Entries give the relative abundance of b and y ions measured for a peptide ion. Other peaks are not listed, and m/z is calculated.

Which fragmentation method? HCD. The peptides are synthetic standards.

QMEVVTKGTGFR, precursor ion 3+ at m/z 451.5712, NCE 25
175.119 -> I=33 = y1
190.108 -> I=3 = y3^2
240.632 -> I=7 = y4^2
260.106 -> I=32 = b2
322.187 -> I=21 = y2
333.190 -> I=233 = y6^2
379.209 -> I=112 = y3
383.714 -> I=493 = y7^2
389.149 -> I=16 = b3
433.248 -> I=999 = y8^2
437.229 -> I=3 = b8^2
480.257 -> I=93 = y4
482.782 -> I=519 = y9^2
488.217 -> I=15 = b4
537.278 -> I=771 = y5
547.304 -> I=808 = y10^2
587.286 -> I=7 = b5
589.797 -> I=3 = b11^2
612.824 -> I=174 = y11^2
665.373 -> I=173 = y6
766.421 -> I=170 = y7
865.489 -> I=50 = y8
964.557 -> I=6 = y9

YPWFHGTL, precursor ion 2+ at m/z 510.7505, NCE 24
132.102 -> I=81 = y1
233.150 -> I=30 = y2
261.123 -> I=126 = b2
290.171 -> I=24 = y3
366.169 -> I=12 = b5^2
380.692 -> I=85 = y6^2
394.679 -> I=26 = b6^2
427.230 -> I=60 = y4
429.219 -> I=999 = y7^2
445.203 -> I=230 = b7^2
447.203 -> I=32 = b3
574.298 -> I=62 = y5
594.271 -> I=11 = b4
731.330 -> I=59 = b5
760.378 -> I=290 = y6
788.352 -> I=43 = b6
857.430 -> I=280 = y7
889.399 -> I=31 = b7

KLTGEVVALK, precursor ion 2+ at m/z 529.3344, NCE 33
147.113 -> I=327 = y1
242.186 -> I=204 = b2
260.197 -> I=196 = y2
331.234 -> I=232 = y3
343.234 -> I=35 = b3
399.740 -> I=15 = b8^2
430.302 -> I=121 = y4
628.366 -> I=151 = b6
658.413 -> I=39 = y6
715.435 -> I=236 = y7
727.435 -> I=127 = b7
798.472 -> I=257 = b8
816.483 -> I=999 = y8
911.556 -> I=124 = b9
929.567 -> I=506 = y9

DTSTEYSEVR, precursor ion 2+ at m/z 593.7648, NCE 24
175.119 -> I=82 = y1
217.082 -> I=503 = b2
274.187 -> I=142 = y2
304.114 -> I=42 = b3
327.166 -> I=2 = y5^2
391.688 -> I=17 = y6^2
403.230 -> I=99 = y3
405.162 -> I=51 = b4
442.211 -> I=65 = y7^2
485.727 -> I=196 = y8^2
490.262 -> I=476 = y4
534.204 -> I=99 = b5
536.251 -> I=18 = y9^2
653.325 -> I=999 = y5
697.268 -> I=48 = b6
782.368 -> I=690 = y6
784.300 -> I=10 = b7
883.416 -> I=565 = y7
913.342 -> I=8 = b8
970.448 -> I=936 = y8
1012.411 -> I=8 = b9

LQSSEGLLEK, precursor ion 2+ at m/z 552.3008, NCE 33
147.113 -> I=397 = y1
242.150 -> I=476 = b2
276.155 -> I=138 = y2
329.182 -> I=82 = b3
389.239 -> I=159 = y3
495.759 -> I=40 = y9^2
502.324 -> I=56 = y4
559.345 -> I=184 = y5
688.388 -> I=69 = y6
775.420 -> I=149 = y7
862.452 -> I=999 = y8
990.510 -> I=74 = y9

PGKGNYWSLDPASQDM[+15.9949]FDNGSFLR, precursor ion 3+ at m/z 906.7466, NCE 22
175.119 -> I=78 = y1
283.176 -> I=24 = b3
288.203 -> I=45 = y2
435.271 -> I=43 = y3
454.241 -> I=30 = b5
522.303 -> I=34 = y4
551.753 -> I=33 = y9^2
559.767 -> I=182 = b10^2
579.325 -> I=88 = y5
609.266 -> I=33 = y10^2
617.304 -> I=103 = b6
643.812 -> I=75 = b12^2
673.296 -> I=53 = y11^2
687.328 -> I=76 = b13^2
693.368 -> I=133 = y6
716.812 -> I=144 = y12^2
751.357 -> I=79 = b14^2
800.857 -> I=999 = y14^2
803.383 -> I=109 = b7
808.395 -> I=158 = y7
808.871 -> I=139 = b15^2
882.388 -> I=94 = b16^2
890.416 -> I=59 = b8
914.912 -> I=28 = y16^2
955.463 -> I=155 = y8
955.923 -> I=57 = b17^2
958.428 -> I=75 = y17^2
1003.500 -> I=126 = b9
1013.436 -> I=61 = b18^2
1070.458 -> I=34 = b19^2
1102.499 -> I=96 = y9
1118.526 -> I=474 = b10
1217.526 -> I=127 = y10
1218.532 -> I=68 = y21^2
1272.560 -> I=22 = b23^2
1282.579 -> I=13 = y22^2
1286.616 -> I=76 = b12
1373.648 -> I=30 = b13
1432.616 -> I=59 = y12
1501.707 -> I=15 = b14
1503.653 -> I=13 = y13
1600.706 -> I=41 = y14

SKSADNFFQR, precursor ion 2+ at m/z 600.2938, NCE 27
175.119 -> I=73 = y1
216.134 -> I=550 = b2
303.166 -> I=103 = b3
374.203 -> I=44 = b4
449.209 -> I=3 = b8^2
449.214 -> I=3 = y7^2
450.246 -> I=81 = y3
489.230 -> I=127 = b5
492.730 -> I=7 = y8^2
556.778 -> I=152 = y9^2
597.314 -> I=75 = y4
603.273 -> I=14 = b6
711.357 -> I=231 = y5
750.342 -> I=18 = b7
826.384 -> I=157 = y6
897.410 -> I=227 = b8
897.421 -> I=227 = y7
984.453 -> I=999 = y8
1025.469 -> I=18 = b9